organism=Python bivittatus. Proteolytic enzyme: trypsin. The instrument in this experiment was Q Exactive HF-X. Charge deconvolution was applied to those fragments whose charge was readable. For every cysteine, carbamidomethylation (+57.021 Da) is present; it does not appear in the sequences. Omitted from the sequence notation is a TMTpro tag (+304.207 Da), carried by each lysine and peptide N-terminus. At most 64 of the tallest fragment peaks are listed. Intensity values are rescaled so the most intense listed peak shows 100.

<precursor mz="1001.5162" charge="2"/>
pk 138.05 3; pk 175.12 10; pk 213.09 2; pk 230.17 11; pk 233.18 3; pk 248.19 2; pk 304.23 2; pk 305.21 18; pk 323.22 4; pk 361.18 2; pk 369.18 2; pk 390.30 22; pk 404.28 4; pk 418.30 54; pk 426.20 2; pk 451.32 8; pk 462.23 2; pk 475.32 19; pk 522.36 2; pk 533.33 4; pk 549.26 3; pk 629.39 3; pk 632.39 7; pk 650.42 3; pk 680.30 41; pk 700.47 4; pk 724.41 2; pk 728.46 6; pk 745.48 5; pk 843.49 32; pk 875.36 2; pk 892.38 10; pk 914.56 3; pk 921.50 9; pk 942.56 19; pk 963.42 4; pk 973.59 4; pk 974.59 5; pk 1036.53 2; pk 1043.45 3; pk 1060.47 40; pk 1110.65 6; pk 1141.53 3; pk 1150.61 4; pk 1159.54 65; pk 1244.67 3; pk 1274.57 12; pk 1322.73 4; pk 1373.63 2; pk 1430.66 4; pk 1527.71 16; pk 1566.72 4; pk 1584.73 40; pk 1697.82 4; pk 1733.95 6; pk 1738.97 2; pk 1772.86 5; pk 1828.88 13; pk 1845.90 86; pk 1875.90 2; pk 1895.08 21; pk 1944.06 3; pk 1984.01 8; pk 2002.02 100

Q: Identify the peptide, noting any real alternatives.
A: IGPGVDVPAPDMSTGER - 0.99

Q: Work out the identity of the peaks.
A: {"175.12": "y1", "213.09": "int. PD", "305.21": "tag ion", "361.18": "y3", "369.18": "int. PGVD", "390.30": "a1", "418.30": "b1", "462.23": "y4", "475.32": "b2", "549.26": "y5", "629.39": "b4", "680.30": "y6", "700.47": "a5", "728.46": "b5", "843.49": "b6", "875.36": "y8-NH3", "892.38": "y8", "914.56": "a7", "942.56": "b7", "963.42": "y9", "1043.45": "y10-NH3", "1060.47": "y10", "1110.65": "b9", "1141.53": "y11-H2O", "1159.54": "y11", "1274.57": "y12", "1322.73": "b11", "1373.63": "y13", "1430.66": "y14", "1527.71": "y15", "1566.72": "y16-H2O", "1584.73": "y16", "2002.02": "prec"}